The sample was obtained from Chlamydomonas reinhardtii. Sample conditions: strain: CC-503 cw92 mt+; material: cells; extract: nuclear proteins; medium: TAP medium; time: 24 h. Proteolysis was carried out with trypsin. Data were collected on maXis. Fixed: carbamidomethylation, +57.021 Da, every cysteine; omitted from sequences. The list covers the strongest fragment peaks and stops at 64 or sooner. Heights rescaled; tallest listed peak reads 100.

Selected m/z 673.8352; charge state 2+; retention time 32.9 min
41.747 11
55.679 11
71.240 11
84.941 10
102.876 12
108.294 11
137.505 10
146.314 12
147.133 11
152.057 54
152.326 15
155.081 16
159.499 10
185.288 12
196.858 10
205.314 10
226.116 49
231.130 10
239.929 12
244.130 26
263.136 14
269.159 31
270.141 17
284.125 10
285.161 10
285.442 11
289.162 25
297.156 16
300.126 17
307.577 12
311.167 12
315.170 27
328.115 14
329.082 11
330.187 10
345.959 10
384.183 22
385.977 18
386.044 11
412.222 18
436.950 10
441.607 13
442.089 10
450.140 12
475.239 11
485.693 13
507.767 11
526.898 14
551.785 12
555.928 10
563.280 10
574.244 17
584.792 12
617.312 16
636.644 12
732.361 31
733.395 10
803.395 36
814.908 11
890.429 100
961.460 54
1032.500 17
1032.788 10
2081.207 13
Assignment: AATAAASADASAVNR (confident, 99%)
Modifications: none; Formula: C53H91N19O22; Theoretical neutral mass: 1345.6586 Da; Mass error: -2.0 ppm; Bonds covered: 7 of 14; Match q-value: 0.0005; From protein: Rhodanese domain-containing protein (CHLRE_09g416850v5, A0A2K3DG19); Position in protein: 1357-1371; Organism: Chlamydomonas reinhardtii; Observed mass: 1345.656 Da; Stretches of unproven order: A1-T3, D9-V13, N14-R15
Identified fragments: 226.116 b3-H2O | 244.130 b3 | 289.162 y2 | 297.156 b4-H2O | 315.170 b4 | 732.361 y7 | 803.395 y8 | 890.429 y9 | 961.460 y10 | 1032.500 y11